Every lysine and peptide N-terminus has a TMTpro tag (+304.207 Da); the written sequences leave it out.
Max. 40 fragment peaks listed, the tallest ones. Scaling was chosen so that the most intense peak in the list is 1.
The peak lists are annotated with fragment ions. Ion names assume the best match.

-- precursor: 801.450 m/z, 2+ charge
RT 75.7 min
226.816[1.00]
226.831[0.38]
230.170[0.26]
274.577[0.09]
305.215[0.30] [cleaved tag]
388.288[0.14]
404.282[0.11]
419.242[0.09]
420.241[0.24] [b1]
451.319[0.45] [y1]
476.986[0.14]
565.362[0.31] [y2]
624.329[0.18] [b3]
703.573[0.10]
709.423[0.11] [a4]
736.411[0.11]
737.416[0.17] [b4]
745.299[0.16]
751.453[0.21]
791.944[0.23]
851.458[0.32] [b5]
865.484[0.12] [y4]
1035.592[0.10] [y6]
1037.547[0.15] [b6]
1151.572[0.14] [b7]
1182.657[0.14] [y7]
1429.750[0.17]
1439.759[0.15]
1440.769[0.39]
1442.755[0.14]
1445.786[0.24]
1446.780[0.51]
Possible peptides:
- DFGLNWNK [0.99]
Mods: only the fixed ones; Explained intensity: 37%; Backbone bonds with an ion: 7 of 7; Protein match: Putative exported protein (Bd3088, Q6MIR2)

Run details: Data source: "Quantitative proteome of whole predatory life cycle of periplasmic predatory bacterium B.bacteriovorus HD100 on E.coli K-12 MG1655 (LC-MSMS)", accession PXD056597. Organism(s): Bdellovibrio bacteriovorus HD100. Recorded for this sample: strain: HD100 and K-12 MG1655; material: cell pellet; genotype: wild type; medium: Ca/HEPES buffer. The proteins were cleaved with trypsin. The peptides were measured on Orbitrap Fusion Lumos.